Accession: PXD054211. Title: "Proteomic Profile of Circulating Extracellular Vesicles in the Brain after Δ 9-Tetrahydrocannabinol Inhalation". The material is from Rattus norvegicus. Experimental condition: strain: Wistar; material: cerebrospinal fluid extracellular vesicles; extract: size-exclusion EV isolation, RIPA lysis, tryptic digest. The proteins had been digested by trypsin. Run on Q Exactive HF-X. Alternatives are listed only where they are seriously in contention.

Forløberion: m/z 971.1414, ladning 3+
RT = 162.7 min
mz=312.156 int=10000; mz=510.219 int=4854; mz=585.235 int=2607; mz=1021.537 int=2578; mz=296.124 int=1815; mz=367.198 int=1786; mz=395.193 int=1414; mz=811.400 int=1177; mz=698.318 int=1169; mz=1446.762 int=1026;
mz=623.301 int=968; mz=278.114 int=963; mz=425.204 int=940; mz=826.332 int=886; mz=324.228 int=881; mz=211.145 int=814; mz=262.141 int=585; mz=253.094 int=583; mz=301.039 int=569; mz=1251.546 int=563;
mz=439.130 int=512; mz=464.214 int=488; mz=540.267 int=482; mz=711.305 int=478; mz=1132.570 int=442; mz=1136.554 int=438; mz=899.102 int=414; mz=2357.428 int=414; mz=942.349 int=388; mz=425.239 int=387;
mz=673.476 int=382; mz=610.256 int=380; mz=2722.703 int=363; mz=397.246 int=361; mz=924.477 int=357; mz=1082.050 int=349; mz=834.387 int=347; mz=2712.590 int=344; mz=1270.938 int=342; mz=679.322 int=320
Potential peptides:
1) QSPVDIDTGTAQHDPSLQPLLIC(cam)YDK (90%)
Monoisotopic mass: 2910.4069 Da
Precursor mass error: -1.6 ppm
Bonds covered: 9 of 25
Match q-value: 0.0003
Precursor neutral mass: 2910.402 Da
Assignments: 262.141 y2; 425.204 y3; 585.235 y4; 698.318 y5; 811.400 y6; 924.477 y7; 1021.537 y8; 1446.762 y12; 1136.554 y20^2; 1132.570 y9-NH3; 296.124 b3-NH3; 395.193 b4-NH3; 510.219 b5-NH3; 623.301 b6-NH3; 211.145 int PL; 253.094 int HD; 312.156 int PVD; 324.228 int PLL; 425.239 int PVDI; 439.130 int C(cam)YD; 540.267 int PVDID